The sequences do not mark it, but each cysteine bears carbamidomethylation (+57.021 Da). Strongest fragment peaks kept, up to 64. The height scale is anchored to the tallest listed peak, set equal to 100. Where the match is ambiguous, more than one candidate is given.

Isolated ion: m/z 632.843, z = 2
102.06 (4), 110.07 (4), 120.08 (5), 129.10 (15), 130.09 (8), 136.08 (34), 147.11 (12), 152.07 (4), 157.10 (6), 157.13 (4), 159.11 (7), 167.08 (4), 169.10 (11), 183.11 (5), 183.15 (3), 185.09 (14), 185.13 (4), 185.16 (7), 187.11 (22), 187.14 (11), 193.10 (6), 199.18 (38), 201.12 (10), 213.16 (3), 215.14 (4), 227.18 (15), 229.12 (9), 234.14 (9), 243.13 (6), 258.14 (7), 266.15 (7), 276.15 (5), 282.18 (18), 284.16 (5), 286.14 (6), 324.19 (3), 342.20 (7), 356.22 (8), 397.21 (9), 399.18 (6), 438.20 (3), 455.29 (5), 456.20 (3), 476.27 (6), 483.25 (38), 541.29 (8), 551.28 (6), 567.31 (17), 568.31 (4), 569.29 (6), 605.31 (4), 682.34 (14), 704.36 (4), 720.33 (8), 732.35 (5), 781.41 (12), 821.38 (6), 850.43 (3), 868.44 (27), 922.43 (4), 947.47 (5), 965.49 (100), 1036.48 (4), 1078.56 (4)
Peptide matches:
  VSIPSVDGLYSK 0.99
Modifications: none
Formula: C57H93N13O19
Calculated mass: 1263.6711 Da
Backbone bonds with an ion: 9 of 11
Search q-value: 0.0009
Protein's organism: Pseudoramibacter alactolyticus
Precursor neutral mass: 1263.671 Da
Residues whose order the peaks leave open: V1-S2, G8-L9
Peak assignments:
y9 965.49
y9^2 483.25
Y immonium 136.08
y8 868.44
b2 187.11
b3-H2O 282.18
y5 567.31
y1-H2O 129.10
int. PS 185.09
y6 682.34
y1 147.11
y7 781.41
b2-H2O 169.10
int. SI 201.12
y2 234.14
y3 397.21
y1-NH3 130.09
a2 159.11
int. PSV-H2O 266.15
int. PS-CO 157.10
int. PSVDGL 569.29
int. DGL 286.14
int. PSVD 399.18
int. SI-H2O 183.11
int. PSV 284.16
int. PS-H2O 167.08
y8-H2O 850.43

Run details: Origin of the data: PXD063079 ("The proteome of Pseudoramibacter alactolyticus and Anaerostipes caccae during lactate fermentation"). Organisms in this study: Anaerostipes caccae and Pseudoramibacter alactolyticus. Protease used: trypsin. Run on Q Exactive, fragmented with HCD.